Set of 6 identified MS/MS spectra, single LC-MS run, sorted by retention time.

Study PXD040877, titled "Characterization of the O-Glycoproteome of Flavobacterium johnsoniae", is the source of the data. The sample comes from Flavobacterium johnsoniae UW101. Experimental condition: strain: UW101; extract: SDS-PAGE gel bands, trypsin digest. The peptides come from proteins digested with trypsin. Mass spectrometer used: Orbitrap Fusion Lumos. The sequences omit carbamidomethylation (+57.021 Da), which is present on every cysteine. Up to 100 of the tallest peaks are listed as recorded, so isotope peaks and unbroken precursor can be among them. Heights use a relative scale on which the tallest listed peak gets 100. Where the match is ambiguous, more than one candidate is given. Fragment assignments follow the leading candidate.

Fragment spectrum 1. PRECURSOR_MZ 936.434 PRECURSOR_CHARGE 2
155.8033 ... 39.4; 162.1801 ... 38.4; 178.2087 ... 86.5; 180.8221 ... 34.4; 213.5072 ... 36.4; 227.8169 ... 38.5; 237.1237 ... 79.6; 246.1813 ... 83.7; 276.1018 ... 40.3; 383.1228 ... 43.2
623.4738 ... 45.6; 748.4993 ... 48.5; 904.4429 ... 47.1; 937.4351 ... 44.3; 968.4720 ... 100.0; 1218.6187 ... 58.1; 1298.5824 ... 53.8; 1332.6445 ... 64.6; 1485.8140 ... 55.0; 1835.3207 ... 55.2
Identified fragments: 246.1813: y2 +VK; 968.4720: y9; 1218.6187: y11 +HL; 1332.6445: y12 +N; 237.1237: a2
Interpretation: TYM(ox)QNHLGGYTQTDVK - highly likely, 90%

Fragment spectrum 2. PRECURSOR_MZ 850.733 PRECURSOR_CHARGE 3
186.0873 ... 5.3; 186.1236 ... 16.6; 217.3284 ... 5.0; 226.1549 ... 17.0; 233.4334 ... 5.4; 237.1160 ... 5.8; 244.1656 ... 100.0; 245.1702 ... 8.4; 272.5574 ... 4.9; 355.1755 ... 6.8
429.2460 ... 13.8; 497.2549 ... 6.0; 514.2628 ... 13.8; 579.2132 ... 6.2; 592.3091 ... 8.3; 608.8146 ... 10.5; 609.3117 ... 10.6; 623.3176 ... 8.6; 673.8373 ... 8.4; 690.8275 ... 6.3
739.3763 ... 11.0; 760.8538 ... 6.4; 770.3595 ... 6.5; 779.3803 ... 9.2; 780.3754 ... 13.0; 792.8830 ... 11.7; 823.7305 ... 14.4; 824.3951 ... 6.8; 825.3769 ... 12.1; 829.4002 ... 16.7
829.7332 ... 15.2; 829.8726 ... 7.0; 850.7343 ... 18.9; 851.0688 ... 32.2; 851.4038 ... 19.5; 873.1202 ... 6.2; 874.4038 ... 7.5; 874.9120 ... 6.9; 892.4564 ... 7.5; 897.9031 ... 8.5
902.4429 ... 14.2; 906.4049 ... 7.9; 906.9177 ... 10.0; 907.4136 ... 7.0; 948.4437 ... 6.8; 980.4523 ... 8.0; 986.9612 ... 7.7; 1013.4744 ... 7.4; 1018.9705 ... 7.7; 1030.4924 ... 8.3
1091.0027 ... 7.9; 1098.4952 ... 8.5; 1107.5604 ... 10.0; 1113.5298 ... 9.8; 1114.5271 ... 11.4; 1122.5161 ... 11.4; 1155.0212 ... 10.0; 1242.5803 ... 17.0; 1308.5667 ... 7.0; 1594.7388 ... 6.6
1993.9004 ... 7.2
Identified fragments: 244.1656: y2 +PK; 429.2460: y4 +GQ; 592.3091: y5 +Y; 739.3763: y6 +F; 902.4429: y7 +Y; 1030.4924: y8 +Q; 829.8726: y14++; 1018.9705: y17++ +HQI; 514.2628: b6; 779.3803: b8 +HQ; 892.4564: b9 +I; 1107.5604: b12 +GTG; 760.8538: b15++ +HEM(ox); 906.4049: b17++ +QY; 226.1549: y2-H2O; 1013.4744: y8-NH3; 1242.5803: y10-CH4SO; 1594.7388: y14-CH4SO; 897.9031: b17-NH3++; 186.1236: a3; 829.4002: p-CH4SO+++; 850.7343: p+++; 186.0873: internal-GQ; 245.1702: y2 13C; 829.7332: p-CH4SO+++ 13C; 851.0688: p+++ 13C; 851.4038: p+++ 13C2
Interpretation: GGVGKDHQIGTGHEM(ox)QYFYGQPK - highly likely, 90%

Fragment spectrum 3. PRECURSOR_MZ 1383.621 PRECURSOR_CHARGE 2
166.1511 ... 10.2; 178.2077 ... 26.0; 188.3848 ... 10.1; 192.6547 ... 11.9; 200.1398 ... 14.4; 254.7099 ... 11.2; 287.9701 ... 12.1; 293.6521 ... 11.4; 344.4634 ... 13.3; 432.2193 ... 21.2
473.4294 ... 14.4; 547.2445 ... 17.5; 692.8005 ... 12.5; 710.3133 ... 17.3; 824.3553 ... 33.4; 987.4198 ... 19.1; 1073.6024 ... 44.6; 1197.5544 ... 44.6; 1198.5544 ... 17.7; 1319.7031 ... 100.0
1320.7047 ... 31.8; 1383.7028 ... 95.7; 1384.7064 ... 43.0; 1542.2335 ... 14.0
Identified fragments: 432.2193: y4; 547.2445: y5 +D; 710.3133: y6 +Y; 824.3553: y7 +N; 987.4198: y8 +Y; 1197.5544: y10 +PL; 200.1398: a2; 1198.5544: y10 13C
Interpretation: NLQTASM(ox)ASVTSM(ox)TNPLYNYDGNNK - highly likely, 90%

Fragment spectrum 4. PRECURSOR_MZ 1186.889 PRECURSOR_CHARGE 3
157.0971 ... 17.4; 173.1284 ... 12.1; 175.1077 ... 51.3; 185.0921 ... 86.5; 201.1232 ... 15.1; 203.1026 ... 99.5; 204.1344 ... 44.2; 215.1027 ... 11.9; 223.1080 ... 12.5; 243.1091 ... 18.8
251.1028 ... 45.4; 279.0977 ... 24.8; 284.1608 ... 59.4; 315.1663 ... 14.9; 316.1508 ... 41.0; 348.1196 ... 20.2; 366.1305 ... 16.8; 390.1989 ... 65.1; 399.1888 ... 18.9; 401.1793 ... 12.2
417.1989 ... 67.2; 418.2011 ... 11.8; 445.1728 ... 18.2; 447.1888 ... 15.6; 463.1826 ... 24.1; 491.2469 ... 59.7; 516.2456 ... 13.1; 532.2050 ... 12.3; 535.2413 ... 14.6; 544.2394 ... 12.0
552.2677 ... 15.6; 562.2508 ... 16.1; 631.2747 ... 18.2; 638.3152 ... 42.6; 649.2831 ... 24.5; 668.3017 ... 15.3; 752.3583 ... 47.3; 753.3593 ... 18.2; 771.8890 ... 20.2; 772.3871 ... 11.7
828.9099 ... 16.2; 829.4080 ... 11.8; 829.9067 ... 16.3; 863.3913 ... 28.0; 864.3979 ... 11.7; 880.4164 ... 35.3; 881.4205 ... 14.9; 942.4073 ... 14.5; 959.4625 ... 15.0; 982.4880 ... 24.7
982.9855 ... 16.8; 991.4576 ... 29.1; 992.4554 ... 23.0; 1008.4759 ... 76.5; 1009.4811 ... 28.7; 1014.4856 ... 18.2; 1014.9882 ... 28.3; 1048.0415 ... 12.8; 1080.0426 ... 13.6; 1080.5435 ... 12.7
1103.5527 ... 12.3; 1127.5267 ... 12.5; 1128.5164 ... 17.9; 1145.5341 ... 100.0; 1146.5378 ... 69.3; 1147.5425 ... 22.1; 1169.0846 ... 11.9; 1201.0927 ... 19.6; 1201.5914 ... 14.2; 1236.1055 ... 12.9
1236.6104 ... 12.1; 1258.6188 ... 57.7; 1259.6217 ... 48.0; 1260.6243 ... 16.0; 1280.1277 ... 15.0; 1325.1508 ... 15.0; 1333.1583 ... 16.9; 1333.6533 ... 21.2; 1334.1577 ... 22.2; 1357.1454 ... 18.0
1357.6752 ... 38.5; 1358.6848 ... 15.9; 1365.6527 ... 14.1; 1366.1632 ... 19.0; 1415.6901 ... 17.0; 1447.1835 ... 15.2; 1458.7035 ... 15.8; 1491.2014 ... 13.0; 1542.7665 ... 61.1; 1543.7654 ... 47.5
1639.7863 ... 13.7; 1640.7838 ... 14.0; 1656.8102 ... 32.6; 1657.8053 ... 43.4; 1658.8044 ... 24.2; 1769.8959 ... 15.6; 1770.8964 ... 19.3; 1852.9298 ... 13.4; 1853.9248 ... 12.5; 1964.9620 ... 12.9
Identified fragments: 204.1344: y2 +GK; 390.1989: y4 +GE; 491.2469: y5 +T; 638.3152: y6 +F; 752.3583: y7 +N; 880.4164: y8 +Q; 1008.4759: y9 +Q; 1145.5341: y10 +H; 1258.6188: y11 +L; 1542.7665: y14 +GQV; 771.8890: y14++; 1656.8102: y15 +N; 828.9099: y15++; 1769.8959: y16 +L; 1236.1055: y22++; 203.1026: b2 +TT; 417.1989: b4 +VD; 315.1663: y3-H2O; 316.1508: y3-NH3; 863.3913: y8-NH3; 991.4576: y9-NH3; 1127.5267: y10-H2O; 1128.5164: y10-NH3; 1639.7863: y15-NH3; 1852.9298: y17-CH4SO; 1014.4856: y18-NH3++; 185.0921: b2-H2O; 284.1608: b3-H2O; 399.1888: b4-H2O; 562.2508: b5-H2O; 649.2831: b6-H2O; 175.1077: a2; 173.1284: internal-TV-CO; 201.1232: internal-TV; 215.1027: internal-VD; 223.1080: internal-YS-CO; 243.1091: internal-NQ; 251.1028: internal-YS; 279.0977: internal-DY; 348.1196: internal-DYS-H2O; 366.1305: internal-DYS; 401.1793: internal-SANQ; 418.2011: b4 13C; 753.3593: y7 13C; 772.3871: y14++ 13C; 829.4080: y15++ 13C; 829.9067: y15++ 13C2; 864.3979: y8-NH3 13C; 881.4205: y8 13C; 992.4554: y9-NH3 13C; 1009.4811: y9 13C; 1014.9882: y18-NH3++ 13C; 1146.5378: y10 13C; 1147.5425: y10 13C2; 1236.6104: y22++ 13C; 1259.6217: y11 13C; 1260.6243: y11 13C2; 1543.7654: y14 13C; 1640.7838: y15-NH3 13C; 1657.8053: y15 13C; 1658.8044: y15 13C2; 1770.8964: y16 13C; 1853.9248: y17-CH4SO 13C
Interpretation: TTVDYSYGNSANQIQM(ox)LNGQVLHQQNFTGEGK - almost certain, 99%

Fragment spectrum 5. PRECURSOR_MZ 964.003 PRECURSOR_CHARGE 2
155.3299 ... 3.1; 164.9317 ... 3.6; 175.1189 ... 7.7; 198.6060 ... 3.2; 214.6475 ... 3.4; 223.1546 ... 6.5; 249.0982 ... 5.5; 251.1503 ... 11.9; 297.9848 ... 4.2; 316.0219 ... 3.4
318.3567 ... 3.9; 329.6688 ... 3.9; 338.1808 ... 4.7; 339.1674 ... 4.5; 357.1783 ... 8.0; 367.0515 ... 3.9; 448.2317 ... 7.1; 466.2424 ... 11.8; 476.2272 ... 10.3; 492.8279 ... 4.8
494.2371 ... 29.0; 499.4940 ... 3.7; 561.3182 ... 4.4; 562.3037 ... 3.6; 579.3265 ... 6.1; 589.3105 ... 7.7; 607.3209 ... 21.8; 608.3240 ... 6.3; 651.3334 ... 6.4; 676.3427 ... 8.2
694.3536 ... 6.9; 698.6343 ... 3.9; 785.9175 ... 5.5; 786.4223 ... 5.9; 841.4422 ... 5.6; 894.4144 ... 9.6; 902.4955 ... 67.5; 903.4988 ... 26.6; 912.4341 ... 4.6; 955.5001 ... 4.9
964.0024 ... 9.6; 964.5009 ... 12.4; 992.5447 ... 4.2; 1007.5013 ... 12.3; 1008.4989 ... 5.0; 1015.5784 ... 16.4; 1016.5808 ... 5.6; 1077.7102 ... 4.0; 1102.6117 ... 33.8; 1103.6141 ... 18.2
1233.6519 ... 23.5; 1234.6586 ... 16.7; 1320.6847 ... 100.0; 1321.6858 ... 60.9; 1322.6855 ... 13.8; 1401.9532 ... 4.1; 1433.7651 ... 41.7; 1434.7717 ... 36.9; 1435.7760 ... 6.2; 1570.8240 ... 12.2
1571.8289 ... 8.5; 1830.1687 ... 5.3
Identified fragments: 175.1189: y1 +R; 902.4955: y8; 1015.5784: y9 +I; 1102.6117: y10 +S; 1233.6519: y11 +M; 1320.6847: y12 +S; 1433.7651: y13 +L; 1570.8240: y14 +H; 785.9175: y14++; 357.1783: b3 +EVQ; 494.2371: b4 +H; 607.3209: b5 +L; 694.3536: b6 +S; 912.4341: b8 +MS; 339.1674: b3-H2O; 476.2272: b4-H2O; 589.3105: b5-H2O; 676.3427: b6-H2O; 894.4144: b8-H2O; 1007.5013: b9-H2O; 466.2424: a4; 579.3265: a5; 964.0024: p++; 223.1546: internal-HL-CO; 251.1503: internal-HL; 338.1808: internal-HLS; 608.3240: b5 13C; 786.4223: y14++ 13C; 903.4988: y8 13C; 964.5009: p++ 13C; 1008.4989: b9-H2O 13C; 1016.5808: y9 13C; 1103.6141: y10 13C; 1234.6586: y11 13C; 1321.6858: y12 13C; 1322.6855: y12 13C2; 1434.7717: y13 13C; 1435.7760: y13 13C2; 1571.8289: y14 13C
Interpretation: EVQHLSMSIPTSIVTER - almost certain, 99%

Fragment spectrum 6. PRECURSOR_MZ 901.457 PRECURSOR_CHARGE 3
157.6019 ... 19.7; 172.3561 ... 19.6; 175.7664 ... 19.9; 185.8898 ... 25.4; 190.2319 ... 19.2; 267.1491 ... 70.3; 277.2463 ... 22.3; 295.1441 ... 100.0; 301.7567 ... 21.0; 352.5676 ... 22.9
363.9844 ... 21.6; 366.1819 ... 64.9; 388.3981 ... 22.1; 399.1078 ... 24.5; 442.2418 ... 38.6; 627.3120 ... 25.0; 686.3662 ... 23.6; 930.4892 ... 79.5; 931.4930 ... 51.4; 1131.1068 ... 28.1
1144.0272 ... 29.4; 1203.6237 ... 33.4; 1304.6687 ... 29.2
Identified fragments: 442.2418: y4; 686.3662: y6 +MI; 930.4892: y8 +PF; 1203.6237: y11 +TAT; 1304.6687: y12 +T; 295.1441: b2 +FF; 366.1819: b3 +A; 267.1491: a2; 931.4930: y8 13C
Interpretation: FFALEGTFTSPTVTTATPFMIHTGK - highly likely, 90%